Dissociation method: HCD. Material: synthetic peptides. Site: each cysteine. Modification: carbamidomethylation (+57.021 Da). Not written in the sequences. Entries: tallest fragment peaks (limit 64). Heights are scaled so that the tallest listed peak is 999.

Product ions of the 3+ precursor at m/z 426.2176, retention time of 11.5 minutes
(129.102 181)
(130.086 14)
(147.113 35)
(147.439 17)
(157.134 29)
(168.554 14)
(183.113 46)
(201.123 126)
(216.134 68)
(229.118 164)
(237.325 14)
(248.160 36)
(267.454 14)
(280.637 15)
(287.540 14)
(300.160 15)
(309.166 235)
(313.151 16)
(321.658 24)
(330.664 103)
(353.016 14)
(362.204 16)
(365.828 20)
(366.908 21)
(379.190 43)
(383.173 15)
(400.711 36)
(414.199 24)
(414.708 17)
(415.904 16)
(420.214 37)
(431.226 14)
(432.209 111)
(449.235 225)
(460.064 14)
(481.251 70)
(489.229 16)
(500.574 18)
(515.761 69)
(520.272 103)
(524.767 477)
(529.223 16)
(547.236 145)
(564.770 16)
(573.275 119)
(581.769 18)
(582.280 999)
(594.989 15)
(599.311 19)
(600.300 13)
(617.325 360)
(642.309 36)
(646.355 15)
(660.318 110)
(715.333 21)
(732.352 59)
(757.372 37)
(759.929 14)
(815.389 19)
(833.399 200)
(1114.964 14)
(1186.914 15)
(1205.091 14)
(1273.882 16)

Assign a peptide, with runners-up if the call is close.
LDSKTDPASNTK
Reliability: secure, 99%
Alternatives: none close

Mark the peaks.
y1-H2O at 129.102, y1-NH3 at 130.086, y1 at 147.113, a2 at 201.123, internal-SK at 216.134, b2 at 229.118, y2 at 248.160, y6-H2O 2+ at 300.160, y6 2+ at 309.166, b6-H2O 2+ at 321.658, b6 2+ at 330.664, y3 at 362.204, b7 2+ at 379.190, b8 2+ at 414.708, precursor-H2O 3+ at 420.214, y4-H2O at 431.226, y4-NH3 at 432.209, y4 at 449.235, y9 2+ at 481.251, y10-H2O 2+ at 515.761, y5 at 520.272, y10 2+ at 524.767, y11-H2O 2+ at 573.275, y11 2+ at 582.280, y6-H2O at 599.311, y6-NH3 at 600.300, y6 at 617.325, b6-H2O at 642.309, b6 at 660.318, y7 at 732.352, b7 at 757.372, y8-H2O at 815.389, y8 at 833.399

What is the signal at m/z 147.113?
The peak at m/z 147.113 is assigned to y1, which represents the last residue (K), charge 1+.